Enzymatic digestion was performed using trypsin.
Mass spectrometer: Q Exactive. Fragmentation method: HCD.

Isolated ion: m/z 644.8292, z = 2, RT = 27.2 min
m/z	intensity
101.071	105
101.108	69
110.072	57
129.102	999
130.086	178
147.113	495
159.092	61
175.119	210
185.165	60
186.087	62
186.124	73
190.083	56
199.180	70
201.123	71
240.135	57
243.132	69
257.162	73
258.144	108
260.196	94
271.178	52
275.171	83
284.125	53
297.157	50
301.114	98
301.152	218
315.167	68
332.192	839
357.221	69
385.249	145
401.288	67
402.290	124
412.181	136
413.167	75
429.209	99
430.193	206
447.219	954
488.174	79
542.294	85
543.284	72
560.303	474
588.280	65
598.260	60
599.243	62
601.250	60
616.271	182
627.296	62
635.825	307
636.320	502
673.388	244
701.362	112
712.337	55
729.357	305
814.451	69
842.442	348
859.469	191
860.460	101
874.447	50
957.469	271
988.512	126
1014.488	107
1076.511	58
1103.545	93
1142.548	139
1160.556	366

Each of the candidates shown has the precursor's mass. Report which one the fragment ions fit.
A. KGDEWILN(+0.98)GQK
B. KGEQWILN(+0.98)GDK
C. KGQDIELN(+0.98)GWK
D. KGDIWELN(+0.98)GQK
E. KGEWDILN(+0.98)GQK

A fits best.

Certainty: 99%
Ion assignments:
* 129.102 = y1-H2O+
* 447.219 = y4+
* 332.192 = y3+
* 636.320 = p-NH3++
* 147.113 = y1+
* 560.303 = y5+
* 1160.556 = y10+
* 842.442 = b7+
* 635.825 = p-H2O++
* 729.357 = b6+
* 957.469 = b8+
* 673.388 = y6+
* 301.152 = b3+
* 430.193 = b4+
* 859.469 = y7+
* 616.271 = b5+
* 130.086 = y1-NH3+
* 1142.548 = b10+
* 412.181 = b4-H2O+
* 988.512 = y8+
* 701.362 = a6+
* 258.144 = y2-NH3+
* 1014.488 = b9+
* 101.071 = imm Q
* 429.209 = y4-H2O+
* 301.114 = internal N(+0.98)GQ
* 1103.545 = y9+
* 542.294 = internal EWIL
* 275.171 = y2+
* 488.174 = internal GDEW
* 413.167 = b4-NH3+
* 257.162 = y2-H2O+
* 186.124 = b2+
* 814.451 = a7+
* 101.108 = a1+
* 315.167 = y3-NH3+
* 588.280 = a5+
* 186.087 = internal GQ
* 599.243 = b5-NH3+
* 159.092 = imm W
* 598.260 = b5-H2O+
* 284.125 = b3-NH3+